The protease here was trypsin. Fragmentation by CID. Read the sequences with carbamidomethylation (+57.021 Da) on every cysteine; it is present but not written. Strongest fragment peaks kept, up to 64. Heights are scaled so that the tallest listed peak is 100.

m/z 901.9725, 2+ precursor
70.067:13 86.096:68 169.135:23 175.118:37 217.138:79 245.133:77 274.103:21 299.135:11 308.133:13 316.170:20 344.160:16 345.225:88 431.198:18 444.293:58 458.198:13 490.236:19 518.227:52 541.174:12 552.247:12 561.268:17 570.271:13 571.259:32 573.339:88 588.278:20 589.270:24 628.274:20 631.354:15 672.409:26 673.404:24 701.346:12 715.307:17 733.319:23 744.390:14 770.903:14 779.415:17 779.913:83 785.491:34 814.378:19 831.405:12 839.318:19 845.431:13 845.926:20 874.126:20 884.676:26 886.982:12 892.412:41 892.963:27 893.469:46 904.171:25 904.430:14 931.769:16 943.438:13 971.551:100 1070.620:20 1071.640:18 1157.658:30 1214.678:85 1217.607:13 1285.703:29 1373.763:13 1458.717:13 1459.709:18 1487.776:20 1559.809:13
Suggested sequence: LMAN[+0.9840]SAGSVADLVEVGIR
Confidence: 0.99
Modifications: deamidation on N4 | Precursor error: +3.4 ppm | Intensity explained: 74% | Bond coverage: 15 of 17 | Measured neutral mass: 1801.930 Da
Peaks accounted for:
  86.096 Imm-L/I
  175.118 y1
  217.138 a2
  245.133 b2
  274.103 internal AN[+0.9840]S
  316.170 b3
  345.225 y3
  431.198 b4
  444.293 y4
  490.236 a5
  518.227 b5
  561.268 a6
  571.259 b6-H2O
  573.339 y5
  589.270 b6
  628.274 b7-H2O
  672.409 y6
  715.307 b8-H2O
  733.319 b8
  744.390 y15++
  770.903 y16-H2O++
  779.913 y16++
  785.491 y7
  814.378 b9-H2O
  845.431 y17++
  845.926 y17++ isotope
  892.963 precursor-H2O++
  893.469 precursor-NH3++
  971.551 y9
  1070.620 y10
  1157.658 y11
  1214.678 y12
  1285.703 y13
  1458.717 b15
  1459.709 b15 isotope
  1487.776 y15